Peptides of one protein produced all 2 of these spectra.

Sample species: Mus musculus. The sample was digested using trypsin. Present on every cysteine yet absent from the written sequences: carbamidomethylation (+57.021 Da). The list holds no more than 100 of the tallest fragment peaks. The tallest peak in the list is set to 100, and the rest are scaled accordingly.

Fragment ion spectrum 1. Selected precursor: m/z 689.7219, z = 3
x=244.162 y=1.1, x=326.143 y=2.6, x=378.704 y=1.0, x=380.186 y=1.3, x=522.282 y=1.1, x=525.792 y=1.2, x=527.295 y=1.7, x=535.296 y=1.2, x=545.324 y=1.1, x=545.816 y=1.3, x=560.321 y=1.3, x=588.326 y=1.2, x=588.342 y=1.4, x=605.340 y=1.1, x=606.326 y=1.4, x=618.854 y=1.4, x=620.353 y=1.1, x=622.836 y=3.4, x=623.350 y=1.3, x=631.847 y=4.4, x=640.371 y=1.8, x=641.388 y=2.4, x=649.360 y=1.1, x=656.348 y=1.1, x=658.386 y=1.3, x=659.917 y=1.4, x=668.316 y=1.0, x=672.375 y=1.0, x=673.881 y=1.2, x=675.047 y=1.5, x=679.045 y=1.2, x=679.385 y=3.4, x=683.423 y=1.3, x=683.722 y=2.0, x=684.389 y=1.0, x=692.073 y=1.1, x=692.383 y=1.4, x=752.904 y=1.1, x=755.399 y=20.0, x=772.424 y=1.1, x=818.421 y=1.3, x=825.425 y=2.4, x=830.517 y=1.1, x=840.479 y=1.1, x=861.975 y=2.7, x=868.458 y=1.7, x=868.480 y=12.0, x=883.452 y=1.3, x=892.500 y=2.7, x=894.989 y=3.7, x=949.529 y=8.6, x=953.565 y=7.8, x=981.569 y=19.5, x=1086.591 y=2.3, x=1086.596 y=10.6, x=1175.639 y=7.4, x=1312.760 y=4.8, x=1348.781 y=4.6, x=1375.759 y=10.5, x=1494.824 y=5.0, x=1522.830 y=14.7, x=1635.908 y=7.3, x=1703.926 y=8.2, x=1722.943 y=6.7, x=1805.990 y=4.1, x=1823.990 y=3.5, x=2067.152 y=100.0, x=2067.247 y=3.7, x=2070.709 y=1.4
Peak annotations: 244.162 y2, 545.324 y5, 692.383 y6, 892.500 y8, 949.529 y9, 1086.596 y10, 1312.760 y12, 527.295 b5, 640.371 b6, 755.399 b7, 868.480 b8, 981.569 b9, 1175.639 b11, 588.326 b11++, 631.847 b12++, 1375.759 b13, 1522.830 b14, 1635.908 b15, 1722.943 b16, 861.975 b16++, 1823.990 b17, 623.350 b6-NH3, 622.836 b12-H2O++, 679.385 b13-H2O++, 752.904 b14-H2O++, 1805.990 b17-H2O, 953.565 a9, 1494.824 a14, 683.722 precursor-H2O+++, 2067.152 precursor
Possible peptides:
* LRGEALDLLHGSLFLSTPK | 0.99

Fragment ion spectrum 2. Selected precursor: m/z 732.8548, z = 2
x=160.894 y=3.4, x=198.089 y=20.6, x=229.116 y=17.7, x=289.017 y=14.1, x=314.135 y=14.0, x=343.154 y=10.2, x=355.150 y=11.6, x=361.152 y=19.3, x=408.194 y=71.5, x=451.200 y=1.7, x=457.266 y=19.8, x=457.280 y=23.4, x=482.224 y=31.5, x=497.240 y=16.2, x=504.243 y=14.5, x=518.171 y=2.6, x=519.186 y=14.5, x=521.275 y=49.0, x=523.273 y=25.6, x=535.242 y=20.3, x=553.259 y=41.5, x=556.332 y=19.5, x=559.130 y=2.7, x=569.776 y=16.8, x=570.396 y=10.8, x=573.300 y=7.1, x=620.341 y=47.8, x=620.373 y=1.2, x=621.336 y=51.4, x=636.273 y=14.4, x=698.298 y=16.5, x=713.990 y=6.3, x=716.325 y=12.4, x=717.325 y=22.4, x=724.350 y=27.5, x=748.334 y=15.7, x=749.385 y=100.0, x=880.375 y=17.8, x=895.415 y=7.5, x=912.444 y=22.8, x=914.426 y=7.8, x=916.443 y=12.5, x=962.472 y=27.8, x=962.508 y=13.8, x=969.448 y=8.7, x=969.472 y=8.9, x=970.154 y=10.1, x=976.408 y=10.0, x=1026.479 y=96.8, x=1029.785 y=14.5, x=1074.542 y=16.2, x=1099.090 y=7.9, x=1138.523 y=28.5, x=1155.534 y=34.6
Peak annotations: 408.194 y3, 521.275 y4, 620.341 y5, 749.385 y6, 912.444 y7, 969.472 y8, 1026.479 y9, 1155.534 y10, 553.259 b6, 716.325 b7, 457.280 y4-CH4SO, 504.243 y4-NH3, 895.415 y7-NH3, 1138.523 y10-NH3, 535.242 b6-H2O, 724.350 precursor-NH3++, 229.116 VE internal
Possible peptides:
* (pyro)-QVVEGGYEVLNM(ox)K | 0.99

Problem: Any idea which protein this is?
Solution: L-lactate dehydrogenase C chain (Ldhc, P00342).

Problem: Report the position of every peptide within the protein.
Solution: LRGEALDLLHGSLFLSTPK (58-76), QVVEGGYEVLNMK (233-245).

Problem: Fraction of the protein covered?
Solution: The peptides include 32 of the 332 residues of the protein (10%).